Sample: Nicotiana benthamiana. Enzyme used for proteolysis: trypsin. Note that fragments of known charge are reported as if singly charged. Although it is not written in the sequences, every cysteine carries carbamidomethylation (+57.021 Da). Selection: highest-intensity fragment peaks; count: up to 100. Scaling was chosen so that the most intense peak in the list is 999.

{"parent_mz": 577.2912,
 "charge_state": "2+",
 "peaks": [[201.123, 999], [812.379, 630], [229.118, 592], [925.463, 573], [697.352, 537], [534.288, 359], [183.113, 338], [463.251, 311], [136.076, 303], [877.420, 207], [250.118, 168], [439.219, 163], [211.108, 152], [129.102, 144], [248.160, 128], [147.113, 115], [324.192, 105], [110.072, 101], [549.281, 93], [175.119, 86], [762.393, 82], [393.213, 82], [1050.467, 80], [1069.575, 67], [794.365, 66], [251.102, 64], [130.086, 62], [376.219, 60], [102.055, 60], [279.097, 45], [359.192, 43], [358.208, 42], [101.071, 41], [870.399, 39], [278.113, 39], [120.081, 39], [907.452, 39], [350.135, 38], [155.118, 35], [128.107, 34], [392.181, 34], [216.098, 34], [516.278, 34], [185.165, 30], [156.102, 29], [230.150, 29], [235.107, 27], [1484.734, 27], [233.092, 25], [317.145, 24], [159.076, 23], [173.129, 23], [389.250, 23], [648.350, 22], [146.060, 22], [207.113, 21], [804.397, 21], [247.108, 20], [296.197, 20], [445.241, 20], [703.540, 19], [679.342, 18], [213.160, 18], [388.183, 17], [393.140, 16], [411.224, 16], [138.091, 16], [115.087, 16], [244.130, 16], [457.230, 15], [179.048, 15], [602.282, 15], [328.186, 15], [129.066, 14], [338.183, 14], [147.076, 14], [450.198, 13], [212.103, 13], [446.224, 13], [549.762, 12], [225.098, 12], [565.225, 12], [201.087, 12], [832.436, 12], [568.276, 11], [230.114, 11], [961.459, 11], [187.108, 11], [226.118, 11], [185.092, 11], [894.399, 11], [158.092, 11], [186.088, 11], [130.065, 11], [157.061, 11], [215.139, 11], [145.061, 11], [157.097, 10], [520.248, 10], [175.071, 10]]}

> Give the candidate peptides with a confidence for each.
EVLDYASQTK, probability 99%

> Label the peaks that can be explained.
{"201.123": "a2", "812.379": "y7", "229.118": "b2", "925.463": "y8", "697.352": "y6", "534.288": "y5", "463.251": "y4", "136.076": "Imm-Y", "439.219": "b4-H2O", "211.108": "b2-H2O", "129.102": "y1-H2O", "248.160": "y2", "147.113": "y1", "324.192": "b3-H2O", "794.365": "y7-H2O", "251.102": "int DY-CO", "130.086": "y1-NH3", "376.219": "y3", "102.055": "a1", "279.097": "int DY", "359.192": "y3-NH3", "358.208": "y3-H2O", "101.071": "Imm-Q", "907.452": "y8-H2O", "350.135": "int DYA", "392.181": "int LDY", "216.098": "int SQ", "516.278": "y5-H2O", "185.165": "int VL-CO", "230.150": "y2-H2O", "235.107": "int YA", "317.145": "int SQT", "159.076": "int AS", "207.113": "int YA-CO", "445.241": "y4-H2O", "679.342": "y6-H2O", "213.160": "int VL", "388.183": "int ASQT", "457.230": "b4", "602.282": "b5-H2O", "328.186": "int VLD", "450.198": "int YASQ", "212.103": "int QT-H2O", "446.224": "y4-NH3", "230.114": "int QT"}

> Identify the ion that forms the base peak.
The peak at m/z 201.123 is assigned to a2, which represents the first 2 residues (EV), charge 1+, minus CO.